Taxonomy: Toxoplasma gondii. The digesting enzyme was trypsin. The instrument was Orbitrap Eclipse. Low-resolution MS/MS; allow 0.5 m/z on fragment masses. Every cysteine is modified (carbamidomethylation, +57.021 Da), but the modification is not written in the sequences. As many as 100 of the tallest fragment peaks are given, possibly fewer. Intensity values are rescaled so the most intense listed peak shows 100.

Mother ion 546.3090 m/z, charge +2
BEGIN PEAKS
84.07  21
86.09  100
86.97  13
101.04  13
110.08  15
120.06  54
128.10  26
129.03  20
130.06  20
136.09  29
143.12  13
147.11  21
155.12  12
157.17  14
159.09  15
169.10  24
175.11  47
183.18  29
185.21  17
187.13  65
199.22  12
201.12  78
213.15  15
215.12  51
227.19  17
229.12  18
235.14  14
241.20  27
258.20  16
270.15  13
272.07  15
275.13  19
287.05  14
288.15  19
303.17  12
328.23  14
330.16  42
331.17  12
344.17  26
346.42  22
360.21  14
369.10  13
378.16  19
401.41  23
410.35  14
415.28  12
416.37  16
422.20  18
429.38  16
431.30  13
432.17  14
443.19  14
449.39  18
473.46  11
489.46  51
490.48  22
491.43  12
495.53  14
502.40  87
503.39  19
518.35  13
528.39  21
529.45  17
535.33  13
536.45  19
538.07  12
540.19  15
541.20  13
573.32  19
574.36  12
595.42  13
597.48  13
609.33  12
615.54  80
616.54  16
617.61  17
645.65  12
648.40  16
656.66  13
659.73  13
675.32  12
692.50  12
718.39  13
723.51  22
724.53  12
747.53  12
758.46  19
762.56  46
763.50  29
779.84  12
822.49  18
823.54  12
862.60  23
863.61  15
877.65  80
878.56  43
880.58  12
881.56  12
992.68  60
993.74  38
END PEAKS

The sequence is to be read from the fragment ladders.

The precursor is at m/z 546.3090, its charge is 2+, and its neutral mass is 1090.603 Da.

Reading from the C-terminal end, the y series starts at water plus a proton (19.018):
y1 175.11: +156.09 = R
y3 401.41: +226.30 = maybe E + P, or L/I + L/I; order not shown
y4 502.40: +100.99 = T
y5 615.54: +113.14 = L/I
y6 762.56: +147.02 = F
y7 877.65: +115.09 = D
y8 992.68: +115.03 = D
Last y ion to whole peptide (MH+): 98.93 = V

b series, reading in from the N-terminus, initial value a proton (1.007):
b2 215.12: +214.11 = maybe D + V, or L/I + T; order not shown
b3 330.16: +115.04 = D

These singly charged ions give only part of the sequence: VDDFLT[gap 226.30]R. Read L as L or I.

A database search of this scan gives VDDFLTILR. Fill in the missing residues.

226.30: IL, 226.168 by calculation
Peptide mass: 1090.602 Da (calculated).

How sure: firm
Peak identities: immonium L/I 86.09, immonium F 120.06, y1-18 157.17, y1 175.11, a2 187.13, b2 215.12, b3 330.16, y3 401.41, y4 502.40, y4+i 503.39, y5-18 597.48, y5 615.54, y5+i 616.54, y6 762.56, y6+i 763.50, y7 877.65, y7+i 878.56, y8 992.68, y8+i 993.74